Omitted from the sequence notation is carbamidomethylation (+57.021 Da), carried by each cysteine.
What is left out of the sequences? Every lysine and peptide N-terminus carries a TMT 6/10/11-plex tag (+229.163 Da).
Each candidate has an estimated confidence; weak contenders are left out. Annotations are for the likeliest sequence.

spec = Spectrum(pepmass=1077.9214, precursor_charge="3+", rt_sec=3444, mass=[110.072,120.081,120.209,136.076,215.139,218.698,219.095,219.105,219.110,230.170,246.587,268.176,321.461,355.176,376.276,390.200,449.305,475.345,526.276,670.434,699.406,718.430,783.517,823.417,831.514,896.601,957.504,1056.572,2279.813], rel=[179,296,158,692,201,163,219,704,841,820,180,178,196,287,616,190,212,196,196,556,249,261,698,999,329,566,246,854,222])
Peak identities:
376.276 y1
475.345 y2
718.430 y5
831.514 y6
390.200 b1
699.406 b4
957.504 b7
1056.572 b8
355.176 PWA internal
120.081 immonium F
230.170 cleaved tag
Likeliest peptide: CPLVGSNVPWAFMQGEIATILAGDVK (90%)
Theoretical neutral mass: 3230.7238 Da
Mass error: +5.8 ppm
Explained intensity: 38%
Backbone bonds with an ion: 8 of 25
Measured neutral mass: 3230.742 Da

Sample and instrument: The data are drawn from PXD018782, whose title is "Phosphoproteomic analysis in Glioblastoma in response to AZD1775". Sample origin: Homo sapiens. Proteins were digested with trypsin. Fragmentation | HCD.